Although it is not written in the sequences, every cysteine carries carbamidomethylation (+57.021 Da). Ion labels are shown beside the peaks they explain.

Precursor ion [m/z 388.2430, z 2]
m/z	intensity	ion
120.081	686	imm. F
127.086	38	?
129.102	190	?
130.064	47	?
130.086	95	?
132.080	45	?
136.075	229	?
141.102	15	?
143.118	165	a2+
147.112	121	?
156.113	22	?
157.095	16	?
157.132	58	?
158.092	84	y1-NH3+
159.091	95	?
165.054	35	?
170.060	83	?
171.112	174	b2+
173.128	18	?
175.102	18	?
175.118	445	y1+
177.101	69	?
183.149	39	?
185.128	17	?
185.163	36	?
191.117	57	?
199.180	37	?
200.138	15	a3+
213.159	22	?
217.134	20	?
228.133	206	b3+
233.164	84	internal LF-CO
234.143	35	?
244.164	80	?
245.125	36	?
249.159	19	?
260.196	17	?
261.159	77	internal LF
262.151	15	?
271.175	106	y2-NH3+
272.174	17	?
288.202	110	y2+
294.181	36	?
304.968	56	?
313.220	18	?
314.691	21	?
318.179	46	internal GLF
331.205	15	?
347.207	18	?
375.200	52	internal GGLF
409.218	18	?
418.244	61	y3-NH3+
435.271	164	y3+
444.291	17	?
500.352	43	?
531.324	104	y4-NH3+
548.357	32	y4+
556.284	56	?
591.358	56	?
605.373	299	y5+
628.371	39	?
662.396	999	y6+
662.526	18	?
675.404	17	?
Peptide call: LGGLFLR (high)
Modified residues: none
Elemental formula: C37H62N10O8
Mass error: -4.8 ppm
Intensity explained: 65%
Backbone bonds with an ion: 6 of 6
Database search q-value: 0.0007
Neutral mass: 774.471 Da
Order taken from the database: none

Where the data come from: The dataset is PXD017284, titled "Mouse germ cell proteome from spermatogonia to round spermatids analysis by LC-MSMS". The sample was taken from Mus musculus. Proteomic profiling of mouse male germ cells isolated at nine sub-stages of spermatogenesis, from spermatogonia through meiosis to round spermatids. Each sample's peptides were split into five high-pH fractions and each fraction was analysed three times. Conditions of this sample: material: male germ cells; fraction: fraction 5. The proteins underwent trypsin digestion. The spectra come from Q Exactive HF, and fragmentation was by HCD.